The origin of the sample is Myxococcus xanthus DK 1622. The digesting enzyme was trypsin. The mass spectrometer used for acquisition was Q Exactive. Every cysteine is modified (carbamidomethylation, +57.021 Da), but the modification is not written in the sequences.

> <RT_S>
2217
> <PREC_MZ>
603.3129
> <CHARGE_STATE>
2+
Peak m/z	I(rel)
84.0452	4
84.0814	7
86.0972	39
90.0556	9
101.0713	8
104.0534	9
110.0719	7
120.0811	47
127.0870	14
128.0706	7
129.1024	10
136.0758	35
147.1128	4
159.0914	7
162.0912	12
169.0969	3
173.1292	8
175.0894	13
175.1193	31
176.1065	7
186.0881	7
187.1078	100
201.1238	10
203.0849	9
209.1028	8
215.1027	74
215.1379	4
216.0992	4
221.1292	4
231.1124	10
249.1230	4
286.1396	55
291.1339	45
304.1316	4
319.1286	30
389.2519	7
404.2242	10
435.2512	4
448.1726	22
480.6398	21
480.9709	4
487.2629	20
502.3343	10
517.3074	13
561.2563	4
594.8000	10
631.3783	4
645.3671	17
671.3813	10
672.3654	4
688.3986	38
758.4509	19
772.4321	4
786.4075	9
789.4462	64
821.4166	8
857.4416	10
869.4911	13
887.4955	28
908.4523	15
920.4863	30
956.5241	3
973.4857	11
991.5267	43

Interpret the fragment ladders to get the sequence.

The 2+ precursor at m/z 603.3129 corresponds to a neutral mass of 1204.611 Da.

From a start of water plus a proton (19.018), the y ions read from the C-terminal end:
y1 175.1193: +156.1015 = R
y3 389.2519: +214.1326 = maybe L/I + T; order not shown
y4 502.3343: +113.0824 = L/I
y5 631.3783: +129.0440 = E
y6 688.3986: +57.0203 = G
y7 789.4462: +101.0476 = T
y8 920.4863: +131.0401 = M
y9 991.5267: +71.0404 = A
From the final y ion to the full peptide (MH+): 214.09 = maybe D + V; order not shown

The b ladder begins at 1.007 (a proton) and is read from the N-terminus:
b2 215.1027: +214.0954 = maybe D + V; order not shown
b3 286.1396: +71.0369 = A

Sequence with mass gaps: [214.0954 Da]AMTGEL[214.1326 Da]R. L stands for leucine or isoleucine, which have the same mass.

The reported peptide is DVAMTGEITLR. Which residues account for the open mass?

The gap of 214.0954 is DV, calculated 214.095.
The gap of 214.1326 is TL, calculated 214.132.
The peptide's calculated mass is 1204.612 Da.

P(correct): 99%
Assignments: {"175.1193": "y1 +R", "389.2519": "y3 +TL", "502.3343": "y4 +I", "631.3783": "y5 +E", "688.3986": "y6 +G", "789.4462": "y7 +T", "920.4863": "y8 +M", "991.5267": "y9 +A", "215.1027": "b2 +DV", "286.1396": "b3 +A", "487.2629": "y9-H2O²⁺", "187.1078": "a2", "594.8000": "p-NH3²⁺", "175.0894": "internal AM-CO", "203.0849": "internal AM", "215.1379": "internal IT", "304.1316": "internal AMT", "84.0452": "imm. E-H2O", "86.0972": "imm. L/I", "104.0534": "imm. M"}